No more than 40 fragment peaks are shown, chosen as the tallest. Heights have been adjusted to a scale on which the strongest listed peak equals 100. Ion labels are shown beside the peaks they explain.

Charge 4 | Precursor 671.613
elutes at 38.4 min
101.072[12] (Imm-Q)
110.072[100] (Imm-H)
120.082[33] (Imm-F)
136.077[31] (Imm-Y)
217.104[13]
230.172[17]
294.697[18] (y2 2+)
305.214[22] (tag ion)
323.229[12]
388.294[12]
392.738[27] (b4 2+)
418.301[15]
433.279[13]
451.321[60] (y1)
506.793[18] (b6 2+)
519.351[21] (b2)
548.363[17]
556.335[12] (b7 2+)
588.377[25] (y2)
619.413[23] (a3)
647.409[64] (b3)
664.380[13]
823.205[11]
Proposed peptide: (+304.21)-TIQHVEVFC(+57.02)YASQDLHK(+304.21), 90%
Modifications: a TMTpro tag on the N-terminus, carbamidomethylation on C9 and a TMTpro tag on K17
Formula: C108[13C]14H189N27[15N]4O34S
Share of listed intensity explained: 79%
Backbone bonds with an ion: 7 of 16
Source protein: Rab proteins geranylgeranyltransferase component A 1 (Chm, Q9QXG2)
Location: 94-110
Measured neutral mass: 2682.423 Da

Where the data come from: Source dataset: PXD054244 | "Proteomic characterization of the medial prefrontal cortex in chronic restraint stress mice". Organism: Mus musculus. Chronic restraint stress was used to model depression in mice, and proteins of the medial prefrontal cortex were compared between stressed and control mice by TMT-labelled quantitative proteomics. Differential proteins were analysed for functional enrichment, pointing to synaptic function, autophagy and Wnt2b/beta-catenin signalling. Protease for the digest: trypsin. Recorded on Orbitrap Fusion Lumos.